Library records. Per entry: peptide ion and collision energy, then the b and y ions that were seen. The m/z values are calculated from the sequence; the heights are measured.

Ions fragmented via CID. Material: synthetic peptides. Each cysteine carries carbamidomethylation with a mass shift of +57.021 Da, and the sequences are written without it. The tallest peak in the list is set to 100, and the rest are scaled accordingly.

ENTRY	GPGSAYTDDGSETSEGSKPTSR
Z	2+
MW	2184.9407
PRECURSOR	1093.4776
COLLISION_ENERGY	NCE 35
370.172, 3.0% = b5
460.251, 41.0% = y4
533.235, 2.0% = b6
588.346, 7.0% = y5
634.283, 1.0% = b7
675.378, 5.0% = y6
732.400, 50.0% = y7
749.310, 21.0% = b8
827.364, 3.0% = y16++
861.442, 10.0% = y8
863.856, 5.0% = b18++
864.337, 31.0% = b9
908.895, 11.0% = y17++
921.358, 1.0% = b10
944.414, 5.0% = y18++
948.474, 13.0% = y9
987.930, 5.0% = y19++
1006.422, 2.0% = b21++
1008.391, 3.0% = b11
1016.440, 44.0% = y20++
1049.522, 48.0% = y10
1064.967, 6.0% = y21++
1137.433, 5.0% = b12
1178.565, 8.0% = y11
1238.481, 3.0% = b13
1265.597, 5.0% = y12
1322.618, 100.0% = y13
1325.513, 2.0% = b14
1437.645, 57.0% = y14
1454.555, 14.0% = b15
1552.672, 16.0% = y15
1653.720, 25.0% = y16
1726.704, 45.0% = b18
1816.783, 10.0% = y17
1887.820, 2.0% = y18
1924.804, 2.0% = b20

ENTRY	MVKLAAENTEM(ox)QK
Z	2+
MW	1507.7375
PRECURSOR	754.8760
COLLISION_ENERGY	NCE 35
275.171, 5.9% = y2
359.211, 8.8% = b3
422.207, 11.8% = y3
429.231, 67.6% = b8++
472.295, 44.1% = b4
483.713, 5.9% = y8++
543.332, 35.3% = b5
544.276, 14.7% = b10++
551.249, 14.7% = y4
575.774, 8.8% = y10++
614.369, 26.5% = b6
617.794, 2.9% = b11++
639.822, 50.0% = y11++
652.297, 17.7% = y5
681.823, 2.9% = b12++
689.356, 11.8% = y12++
743.412, 20.6% = b7
766.340, 20.6% = y6
857.455, 8.8% = b8
895.383, 44.1% = y7
958.503, 5.9% = b9
966.420, 73.5% = y8
1037.457, 100.0% = y9
1087.545, 14.7% = b10
1150.541, 64.7% = y10
1234.581, 11.8% = b11
1278.636, 11.8% = y11
1362.639, 8.8% = b12

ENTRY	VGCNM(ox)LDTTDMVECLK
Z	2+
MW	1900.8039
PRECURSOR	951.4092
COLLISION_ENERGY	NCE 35
317.128, 6.0% = b3
420.228, 17.0% = y3
431.171, 3.0% = b4
549.270, 43.0% = y4
578.206, 4.0% = b5
606.268, 1.0% = y10++
648.339, 34.0% = y5
662.810, 5.0% = y11++
691.290, 10.0% = b6
736.328, 2.0% = y12++
779.379, 34.0% = y6
793.349, 38.0% = y13++
806.317, 30.0% = b7
873.364, 28.0% = y14++
894.406, 38.0% = y7
901.875, 13.0% = y15++
907.365, 17.0% = b8
995.454, 39.0% = y8
1008.412, 6.0% = b9
1096.501, 65.0% = y9
1123.439, 18.0% = b10
1211.528, 100.0% = y10
1254.480, 25.0% = b11
1324.612, 61.0% = y11
1353.548, 25.0% = b12
1471.648, 15.0% = y12
1482.591, 14.0% = b13
1585.691, 17.0% = y13
1642.622, 4.0% = b14
1755.706, 5.0% = b15